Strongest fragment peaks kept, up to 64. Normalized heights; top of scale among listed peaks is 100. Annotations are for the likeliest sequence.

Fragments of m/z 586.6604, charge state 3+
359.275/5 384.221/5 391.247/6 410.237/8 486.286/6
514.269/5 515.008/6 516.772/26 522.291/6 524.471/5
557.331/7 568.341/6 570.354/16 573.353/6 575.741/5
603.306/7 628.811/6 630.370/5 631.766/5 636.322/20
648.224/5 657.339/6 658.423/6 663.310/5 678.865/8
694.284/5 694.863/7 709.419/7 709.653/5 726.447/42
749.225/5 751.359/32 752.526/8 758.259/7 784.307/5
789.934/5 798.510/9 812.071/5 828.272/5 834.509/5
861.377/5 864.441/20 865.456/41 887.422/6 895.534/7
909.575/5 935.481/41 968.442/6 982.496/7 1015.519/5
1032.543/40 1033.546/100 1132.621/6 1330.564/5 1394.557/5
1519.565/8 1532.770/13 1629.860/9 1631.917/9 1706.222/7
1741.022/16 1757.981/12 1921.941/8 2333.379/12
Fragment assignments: 522.291 y4 | 751.359 y6 | 864.441 y7 | 935.481 y8 | 1032.543 y9 | 516.772 y9^2 | 1629.860 y15 | 726.447 b7 | 1015.519 y9-17 | 657.339 y12-18^2 | 709.419 b7-17 | 1757.981 p
What it could be:
#1 KGLKEGIPALDNFLDK 90%
PTMs: none
Molecular formula: C80H132N20O24
Calculated mass: 1756.9723 Da
Precursor mass error: -7.4 ppm
Cleavages seen: 6 of 15
Protein: Elongation factor 2 (EEF2, P13639)
Protein positions: 842-857
Observed mass: 1756.959 Da
Stretches of unproven order: G2-I7, D11-N12, F13-K16

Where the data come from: The sample material stems from Homo sapiens. Digestion enzyme: trypsin. Mass spectrometer: timsTOF Pro 2.